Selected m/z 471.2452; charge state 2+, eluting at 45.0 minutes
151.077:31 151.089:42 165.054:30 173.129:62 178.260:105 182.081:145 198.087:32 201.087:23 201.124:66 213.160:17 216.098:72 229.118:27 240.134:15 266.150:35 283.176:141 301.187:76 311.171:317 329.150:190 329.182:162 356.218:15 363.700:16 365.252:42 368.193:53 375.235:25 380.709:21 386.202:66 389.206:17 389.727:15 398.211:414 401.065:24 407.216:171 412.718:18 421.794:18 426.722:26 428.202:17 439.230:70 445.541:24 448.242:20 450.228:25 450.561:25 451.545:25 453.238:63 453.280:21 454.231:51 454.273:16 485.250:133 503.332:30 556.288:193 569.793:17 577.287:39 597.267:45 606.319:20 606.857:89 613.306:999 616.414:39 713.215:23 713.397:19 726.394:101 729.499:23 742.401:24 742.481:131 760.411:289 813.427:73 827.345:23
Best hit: GASLGARFY (confidence 99%)
Calculated mass: 940.4767 Da | Mass error: -0.9 ppm | Matched intensity: 72% | From protein: NADH dehydrogenase [ubiquinone] 1 alpha subcomplex subunit 4-like 2 (NDUFA4L2, Q9NRX3) | Location: 3-11 | Order taken from the database: G1-A2
Marked peaks: 613.306 is y5, 398.211 is y7-H2O++, 311.171 is b4-H2O, 760.411 is b8, 556.288 is y4, 329.150 is y2, 407.216 is y7++, 329.182 is b4, 182.081 is y1, 485.250 is y3, 726.394 is y6, 301.187 is a4, 813.427 is y7, 216.098 is b3, 439.230 is b6-H2O, 201.124 is int SL, 386.202 is b5, 173.129 is int SL-CO, 368.193 is b5-H2O, 198.087 is b3-H2O, 742.401 is b8-H2O, 380.709 is b8++, 363.700 is y6++

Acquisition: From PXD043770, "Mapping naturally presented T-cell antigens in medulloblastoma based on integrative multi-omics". Sample source (organism): Homo sapiens. Experimental condition: material: brain tumor tissue; clinical group: medulloblastoma; extract: HLA class I immunoprecipitation (W6/32). The workflow contained no protease digestion step. The spectra come from Orbitrap Fusion Lumos, and fragmentation was by CID.